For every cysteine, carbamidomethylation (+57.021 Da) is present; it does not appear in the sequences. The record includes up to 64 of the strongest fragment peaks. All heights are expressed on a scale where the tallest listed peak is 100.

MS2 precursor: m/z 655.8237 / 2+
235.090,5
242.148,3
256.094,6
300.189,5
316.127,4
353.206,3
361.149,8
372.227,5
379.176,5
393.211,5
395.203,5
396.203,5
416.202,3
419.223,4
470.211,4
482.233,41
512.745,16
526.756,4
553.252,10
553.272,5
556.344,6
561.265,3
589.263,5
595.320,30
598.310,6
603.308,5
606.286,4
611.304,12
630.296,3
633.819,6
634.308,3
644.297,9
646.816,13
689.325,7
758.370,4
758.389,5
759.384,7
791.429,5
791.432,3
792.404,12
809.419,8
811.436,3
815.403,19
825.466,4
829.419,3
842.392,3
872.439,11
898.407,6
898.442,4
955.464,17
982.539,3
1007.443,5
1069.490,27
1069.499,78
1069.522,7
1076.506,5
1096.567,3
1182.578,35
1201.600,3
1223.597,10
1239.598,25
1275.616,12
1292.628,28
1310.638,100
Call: AGLNT(-h2o)GGYLSGYR (0.90)
PTMs: dehydration on T5
Molecular formula: C58H87N17O18
Monoisotopic mass: 1309.6415 Da
Error: -6.6 ppm
Explained intensity: 58%
Protein: 2-oxoacid ferredoxin oxidoreductase Vor (vor, A0A0H3CCR2)
Peak annotations:
* 242.148 = b3
* 361.149 = T(-h2o)GGY internal
* 395.203 = y3
* 482.233 = y4
* 553.272 = b7
* 595.320 = y5
* 611.304 = y12-H2O++
* 646.816 = prec-H2O++
* 758.389 = y6
* 815.403 = y7
* 829.419 = b9
* 872.439 = y8
* 898.442 = b10-H2O
* 955.464 = y9
* 1069.499 = y10
* 1182.578 = y11
* 1239.598 = y12
* 1310.638 = prec

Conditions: The biological material was derived from Caulobacter vibrioides NA1000. Recorded for this sample: strain: NA1000; material: whole cells. Digestion: trypsin. Instrument used: timsTOF Pro.